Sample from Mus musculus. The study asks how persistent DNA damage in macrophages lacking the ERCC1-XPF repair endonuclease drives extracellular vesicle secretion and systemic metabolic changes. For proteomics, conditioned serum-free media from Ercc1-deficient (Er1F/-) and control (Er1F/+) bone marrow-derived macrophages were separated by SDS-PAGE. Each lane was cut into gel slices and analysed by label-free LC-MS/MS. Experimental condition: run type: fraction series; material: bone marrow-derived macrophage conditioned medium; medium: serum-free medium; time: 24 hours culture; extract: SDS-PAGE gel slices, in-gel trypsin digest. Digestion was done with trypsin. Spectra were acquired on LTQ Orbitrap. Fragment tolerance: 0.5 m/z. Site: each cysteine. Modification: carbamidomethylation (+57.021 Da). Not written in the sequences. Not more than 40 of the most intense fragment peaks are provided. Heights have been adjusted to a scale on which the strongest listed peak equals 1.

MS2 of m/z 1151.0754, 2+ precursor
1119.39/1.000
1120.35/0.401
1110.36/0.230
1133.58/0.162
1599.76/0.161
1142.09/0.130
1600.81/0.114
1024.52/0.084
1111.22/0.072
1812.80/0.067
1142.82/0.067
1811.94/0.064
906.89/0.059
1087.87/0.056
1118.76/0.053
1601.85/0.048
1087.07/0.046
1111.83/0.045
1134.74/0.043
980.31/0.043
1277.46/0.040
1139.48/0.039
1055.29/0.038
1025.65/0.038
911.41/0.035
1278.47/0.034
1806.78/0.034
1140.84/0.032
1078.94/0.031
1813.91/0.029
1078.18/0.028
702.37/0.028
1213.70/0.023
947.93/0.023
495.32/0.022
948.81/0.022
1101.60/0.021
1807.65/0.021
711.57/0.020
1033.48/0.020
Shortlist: {"ATAVM[+15.9949]PDGQFKDISLSEYKGK": "90%"}
Elemental formula: C101H161N25O34S
Precursor error: +0.2 ppm
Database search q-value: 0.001
Protein match: Peroxiredoxin-1 (Prdx1, P35700)
Species: Mus musculus
Order not shown by the fragments: A1-M5, P6-D7, G8-K11, S14-E17, Y18-K21
Interpreted peaks: 495.32 = y4, 911.41 = y8, 1024.52 = y9, 1139.48 = y10, 1599.76 = y14, 1811.94 = y16, 702.37 = b7, 1277.46 = b12, 1806.78 = b17, 1142.09 = precursor-18(2+), 1025.65 = y9+i, 1278.47 = b12+i, 1600.81 = y14+i, 1807.65 = b17+i, 1812.80 = y16+i